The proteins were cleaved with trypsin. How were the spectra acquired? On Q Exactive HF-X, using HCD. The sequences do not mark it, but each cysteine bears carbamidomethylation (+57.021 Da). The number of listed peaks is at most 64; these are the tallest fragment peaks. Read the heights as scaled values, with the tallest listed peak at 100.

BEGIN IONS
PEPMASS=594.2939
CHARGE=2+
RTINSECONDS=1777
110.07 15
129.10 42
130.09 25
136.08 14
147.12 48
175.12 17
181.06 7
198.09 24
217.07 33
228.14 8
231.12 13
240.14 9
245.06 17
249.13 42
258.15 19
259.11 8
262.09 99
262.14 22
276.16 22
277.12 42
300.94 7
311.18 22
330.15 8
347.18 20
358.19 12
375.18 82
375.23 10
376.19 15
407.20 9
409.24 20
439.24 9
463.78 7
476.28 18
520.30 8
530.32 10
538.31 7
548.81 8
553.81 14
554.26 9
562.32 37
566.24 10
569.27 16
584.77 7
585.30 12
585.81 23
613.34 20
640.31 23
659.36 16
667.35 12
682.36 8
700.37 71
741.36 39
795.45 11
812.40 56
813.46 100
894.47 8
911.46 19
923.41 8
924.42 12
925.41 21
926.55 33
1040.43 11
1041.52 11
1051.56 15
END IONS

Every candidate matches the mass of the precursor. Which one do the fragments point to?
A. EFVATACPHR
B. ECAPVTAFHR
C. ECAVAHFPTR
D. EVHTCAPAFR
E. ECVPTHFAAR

EFVATACPHR, candidate A.

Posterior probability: 0.99
Peak assignments:
m/z 110.07: immonium H
m/z 175.12: y1
m/z 249.13: a2
m/z 259.11: b2-H2O
m/z 277.12: b2
m/z 409.24: y3
m/z 569.27: y4
m/z 640.31: y5
m/z 741.36: y6
m/z 812.40: y7
m/z 911.46: y8
m/z 1041.52: y9-NH3
Probable co-eluting peptide: M[Oxidation]NIISHTVEK [z=2] - y1 147.12, b2 262.09, y2 276.16, b3 375.18, y3 375.23, y4 476.28, y5 613.34, y6 700.37, y7 813.46